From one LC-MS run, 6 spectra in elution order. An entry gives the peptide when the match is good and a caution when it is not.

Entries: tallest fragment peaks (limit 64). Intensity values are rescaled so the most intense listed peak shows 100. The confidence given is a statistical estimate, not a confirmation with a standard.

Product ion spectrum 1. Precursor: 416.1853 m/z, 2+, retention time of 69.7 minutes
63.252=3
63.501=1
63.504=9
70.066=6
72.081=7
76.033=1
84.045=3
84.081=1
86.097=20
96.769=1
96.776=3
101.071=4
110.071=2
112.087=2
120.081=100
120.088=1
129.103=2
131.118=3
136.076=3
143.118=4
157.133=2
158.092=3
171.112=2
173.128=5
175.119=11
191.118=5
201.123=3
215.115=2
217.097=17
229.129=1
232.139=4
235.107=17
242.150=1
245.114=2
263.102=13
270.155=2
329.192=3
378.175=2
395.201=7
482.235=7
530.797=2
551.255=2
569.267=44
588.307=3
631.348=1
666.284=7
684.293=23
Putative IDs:
1) FDSSYGR 99%
Error: +0.2 ppm
Peak labels:
112.087 R-NH3 immonium
120.081 F immonium
136.076 Y immonium
158.092 y1-NH3
175.119 y1
215.115 y2-NH3
232.139 y2
235.107 a2
263.102 b2
378.175 y3-NH3
395.201 y3
482.235 y4
551.255 y5-H2O
569.267 y5
666.284 y6-H2O
684.293 y6

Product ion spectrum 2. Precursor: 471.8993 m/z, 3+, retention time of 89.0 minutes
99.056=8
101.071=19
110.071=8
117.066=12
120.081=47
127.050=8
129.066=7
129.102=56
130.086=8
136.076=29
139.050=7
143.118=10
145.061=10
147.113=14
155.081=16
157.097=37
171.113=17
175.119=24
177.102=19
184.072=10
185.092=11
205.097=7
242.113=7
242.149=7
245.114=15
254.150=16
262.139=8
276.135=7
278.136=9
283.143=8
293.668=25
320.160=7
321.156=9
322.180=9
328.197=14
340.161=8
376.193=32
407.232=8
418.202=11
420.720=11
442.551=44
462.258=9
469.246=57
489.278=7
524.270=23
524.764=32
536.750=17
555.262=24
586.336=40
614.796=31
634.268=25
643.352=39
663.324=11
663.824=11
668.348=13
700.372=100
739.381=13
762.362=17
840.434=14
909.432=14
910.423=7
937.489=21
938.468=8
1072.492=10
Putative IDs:
1) SPGVYFKDEQDK as its M+1 isotope 99%
Peak labels:
101.071 Q immonium
120.081 F immonium
129.102 y1-H2O
130.086 y1-NH3
136.076 Y immonium
147.113 y1
157.097 a2
185.092 b2
242.113 b3
245.114 y2-NH3
254.150 int PGV
262.139 y2
320.160 int GVY
442.551 y11(3+)
536.750 y8(2+)
614.796 y10(2+)
634.268 y5
663.324 y11(2+)
663.824 y11(2+) isotope
762.362 y6
909.432 y7
1072.492 y8

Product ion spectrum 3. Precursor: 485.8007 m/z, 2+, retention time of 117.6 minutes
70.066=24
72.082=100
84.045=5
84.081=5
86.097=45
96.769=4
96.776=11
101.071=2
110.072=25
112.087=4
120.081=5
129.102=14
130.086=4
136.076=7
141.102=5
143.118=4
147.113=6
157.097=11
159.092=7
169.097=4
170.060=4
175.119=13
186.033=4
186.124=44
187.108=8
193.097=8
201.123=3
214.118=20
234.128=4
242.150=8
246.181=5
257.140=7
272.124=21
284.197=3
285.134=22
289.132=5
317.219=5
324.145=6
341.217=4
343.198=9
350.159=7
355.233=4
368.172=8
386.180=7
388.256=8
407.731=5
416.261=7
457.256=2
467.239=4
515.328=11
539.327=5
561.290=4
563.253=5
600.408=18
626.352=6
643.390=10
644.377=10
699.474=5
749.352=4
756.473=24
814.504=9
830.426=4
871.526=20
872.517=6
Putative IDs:
1) VGDVIVAAVK 99%
Error: +1.0 ppm
Peak labels:
72.082 V immonium
84.081 K-NH3 immonium
86.097 L/I immonium
129.102 a2
130.086 y1-NH3
147.113 y1
157.097 b2
242.150 int VAA
246.181 y2
272.124 b3
284.197 int IVA
317.219 y3
341.217 int VAAV
355.233 int IVAA
388.256 y4
600.408 y6
699.474 y7
814.504 y8
871.526 y9

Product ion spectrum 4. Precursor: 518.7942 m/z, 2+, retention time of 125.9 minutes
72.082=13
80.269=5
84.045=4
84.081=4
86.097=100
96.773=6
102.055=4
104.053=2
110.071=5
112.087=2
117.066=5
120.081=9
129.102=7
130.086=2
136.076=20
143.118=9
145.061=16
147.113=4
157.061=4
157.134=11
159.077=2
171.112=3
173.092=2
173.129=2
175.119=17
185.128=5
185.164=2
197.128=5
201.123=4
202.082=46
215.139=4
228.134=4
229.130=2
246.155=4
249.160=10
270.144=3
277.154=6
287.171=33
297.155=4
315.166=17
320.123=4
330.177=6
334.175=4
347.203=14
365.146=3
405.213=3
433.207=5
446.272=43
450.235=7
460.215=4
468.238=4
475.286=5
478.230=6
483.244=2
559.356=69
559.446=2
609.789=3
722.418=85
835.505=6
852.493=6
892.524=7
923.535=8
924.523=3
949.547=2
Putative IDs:
1) SGGLYIVTAR 99%
Error: +2.5 ppm
Peak labels:
72.082 V immonium
86.097 L/I immonium
112.087 R-NH3 immonium
117.066 a2
136.076 Y immonium
143.118 int GL-CO
145.061 b2
171.112 int GL
173.092 int TA
173.129 int VT-CO
175.119 y1
201.123 int VT
202.082 b3
228.134 int GGL
229.130 y2-NH3
246.155 y2
249.160 int LY-CO
277.154 int LY
287.171 a4
297.155 b4-H2O
315.166 b4
330.177 y3-NH3
334.175 int GLY
347.203 y3
446.272 y4
450.235 a5
460.215 b5-H2O
478.230 b5
559.356 y5
722.418 y6
835.505 y7
892.524 y8
949.547 y9

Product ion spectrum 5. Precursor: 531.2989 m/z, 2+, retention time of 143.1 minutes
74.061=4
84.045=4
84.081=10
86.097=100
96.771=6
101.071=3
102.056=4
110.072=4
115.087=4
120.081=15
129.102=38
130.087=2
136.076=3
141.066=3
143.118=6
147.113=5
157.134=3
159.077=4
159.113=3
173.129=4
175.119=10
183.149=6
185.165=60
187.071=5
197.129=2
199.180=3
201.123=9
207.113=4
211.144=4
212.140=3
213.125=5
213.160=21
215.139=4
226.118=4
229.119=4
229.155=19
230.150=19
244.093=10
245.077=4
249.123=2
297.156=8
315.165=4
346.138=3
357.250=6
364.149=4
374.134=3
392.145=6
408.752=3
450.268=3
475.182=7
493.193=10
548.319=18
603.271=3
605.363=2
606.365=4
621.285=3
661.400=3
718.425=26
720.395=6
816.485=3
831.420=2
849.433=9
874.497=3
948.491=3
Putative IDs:
1) IVEDFTKPL 90%
Error: +2.6 ppm
Peak labels:
74.061 T immonium
84.045 E-H2O immonium
84.081 K-NH3 immonium
86.097 L/I immonium
102.056 E immonium
120.081 F immonium
185.165 a2
201.123 int VE-CO
211.144 y2-H2O
212.140 int TK-H2O
213.160 b2
229.119 int VE
229.155 y2
230.150 int TK
245.077 int ED
249.123 int FT
346.138 int DFT-H2O
357.250 y3
364.149 int DFT
374.134 int EDF-H2O
392.145 int EDF
493.193 int EDFT
605.363 y5
720.395 y6
831.420 y7-H2O
849.433 y7

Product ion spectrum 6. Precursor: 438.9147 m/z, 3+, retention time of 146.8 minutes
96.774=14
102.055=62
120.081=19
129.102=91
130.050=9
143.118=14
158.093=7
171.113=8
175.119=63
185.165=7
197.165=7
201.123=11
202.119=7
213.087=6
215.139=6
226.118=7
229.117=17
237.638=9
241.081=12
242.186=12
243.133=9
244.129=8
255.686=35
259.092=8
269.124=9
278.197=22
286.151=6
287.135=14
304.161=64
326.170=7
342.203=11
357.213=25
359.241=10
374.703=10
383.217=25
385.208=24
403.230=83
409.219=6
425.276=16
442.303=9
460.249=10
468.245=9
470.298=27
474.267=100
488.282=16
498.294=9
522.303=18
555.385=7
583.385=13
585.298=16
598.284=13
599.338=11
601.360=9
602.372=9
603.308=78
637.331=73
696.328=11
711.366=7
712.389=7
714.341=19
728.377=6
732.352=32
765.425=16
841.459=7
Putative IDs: unknown

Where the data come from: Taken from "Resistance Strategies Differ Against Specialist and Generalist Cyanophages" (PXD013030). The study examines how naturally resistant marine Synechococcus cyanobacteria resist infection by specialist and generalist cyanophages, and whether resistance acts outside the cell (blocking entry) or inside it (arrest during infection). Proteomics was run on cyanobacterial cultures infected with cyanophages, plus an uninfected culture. Proteins extracted in 2% SDC with sonication, reduced, alkylated and digested twice with trypsin, desalted on C18 tips; label-free reverse-phase nanoLC (180 min gradient) on a Q Exactive Plus, positive mode, top-10 HCD. Sample conditions: organism: Synechococcus; treatment: cyanophage infection. Cleaved with trypsin. The peptide ions were fragmented by HCD.